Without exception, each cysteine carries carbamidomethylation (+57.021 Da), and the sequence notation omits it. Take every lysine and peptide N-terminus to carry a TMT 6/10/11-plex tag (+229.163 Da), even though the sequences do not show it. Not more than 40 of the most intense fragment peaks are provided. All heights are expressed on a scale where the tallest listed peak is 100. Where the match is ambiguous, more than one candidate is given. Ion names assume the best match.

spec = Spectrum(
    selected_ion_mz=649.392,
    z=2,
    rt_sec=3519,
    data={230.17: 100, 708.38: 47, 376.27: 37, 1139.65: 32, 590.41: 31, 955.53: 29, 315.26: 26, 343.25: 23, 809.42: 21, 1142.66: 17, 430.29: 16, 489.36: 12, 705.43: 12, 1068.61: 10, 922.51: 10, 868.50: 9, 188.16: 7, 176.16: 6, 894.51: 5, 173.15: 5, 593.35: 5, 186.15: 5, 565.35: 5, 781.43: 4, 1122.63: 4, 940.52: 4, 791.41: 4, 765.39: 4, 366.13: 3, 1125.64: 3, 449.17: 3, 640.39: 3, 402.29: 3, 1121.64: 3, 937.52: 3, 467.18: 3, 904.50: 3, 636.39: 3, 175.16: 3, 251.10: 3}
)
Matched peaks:
230.17,tag ion
251.10,int(SY)
315.26,a1
343.25,b1
366.13,int(SYD)
376.27,y1
402.29,a2
430.29,b2
467.18,int(SYDT)
489.36,y2
565.35,a3
590.41,y3
593.35,b3
640.39,p-H2O(2+)
705.43,y4
708.38,b4
781.43,a5
791.41,b5-H2O
809.42,b5
868.50,y5
894.51,a6
904.50,b6-H2O
922.51,b6
937.52,y6-H2O
955.53,y6
Proposed sequence: ISYDTIK
Estimated confidence: confident
Alternatives: -
Calculated monoisotopic mass: 1296.7695 Da
Share of listed intensity explained: 79%
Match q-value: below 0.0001
Observed mass: 1296.769 Da
Order not shown by the fragments: none

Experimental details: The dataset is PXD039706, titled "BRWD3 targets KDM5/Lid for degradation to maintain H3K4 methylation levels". Sample from Drosophila melanogaster. The peptides result from digestion with trypsin. MS2 spectra: HCD, acquired on Orbitrap Fusion.